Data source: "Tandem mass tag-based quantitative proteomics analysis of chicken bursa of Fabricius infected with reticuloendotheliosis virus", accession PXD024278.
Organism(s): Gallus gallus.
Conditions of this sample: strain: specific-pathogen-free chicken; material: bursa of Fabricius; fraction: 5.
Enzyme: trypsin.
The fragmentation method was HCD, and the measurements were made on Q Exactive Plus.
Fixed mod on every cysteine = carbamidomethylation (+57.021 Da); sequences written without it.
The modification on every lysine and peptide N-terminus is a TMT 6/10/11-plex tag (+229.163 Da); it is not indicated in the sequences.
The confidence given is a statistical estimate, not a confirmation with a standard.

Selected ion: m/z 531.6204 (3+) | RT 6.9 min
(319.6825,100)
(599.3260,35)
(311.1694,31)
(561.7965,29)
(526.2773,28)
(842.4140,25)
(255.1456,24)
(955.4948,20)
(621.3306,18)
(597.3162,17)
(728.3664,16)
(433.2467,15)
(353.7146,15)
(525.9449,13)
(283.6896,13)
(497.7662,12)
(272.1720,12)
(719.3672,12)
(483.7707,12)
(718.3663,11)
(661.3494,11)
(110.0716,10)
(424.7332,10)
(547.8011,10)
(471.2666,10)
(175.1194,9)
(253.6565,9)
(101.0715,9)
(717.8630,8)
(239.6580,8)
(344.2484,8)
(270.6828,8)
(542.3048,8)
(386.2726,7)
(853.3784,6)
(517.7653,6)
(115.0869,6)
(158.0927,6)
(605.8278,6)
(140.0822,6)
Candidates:
  RHDINEGAAQPR (confidence 99%)
Formula: C63[13C]4H110N23[15N]O21
Explained intensity: 79%
Cleavages seen: 10 of 11
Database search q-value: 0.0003
Protein's organism: Gallus gallus
Measured neutral mass: 1591.839 Da
Order taken from the database: H2-D3
Interpreted peaks: 175.12: y1 | 272.17: y2 | 471.27: y4 | 542.30: y5 | 599.33: y6 | 728.37: y7 | 842.41: y8 | 955.49: y9 | 386.27: b1 | 319.68: b3++ | 433.25: b5++ | 497.77: b6++ | 526.28: b7++ | 561.80: b8++ | 597.32: b9++ | 661.35: b10++ | 158.09: y1-NH3 | 255.15: y2-NH3 | 253.66: b2-NH3++ | 621.33: b3-NH3 | 311.17: b3-NH3++ | 424.73: b5-NH3++ | 517.77: b7-NH3++ | 525.94: p-NH3+++ | 101.07: immonium Q | 110.07: immonium H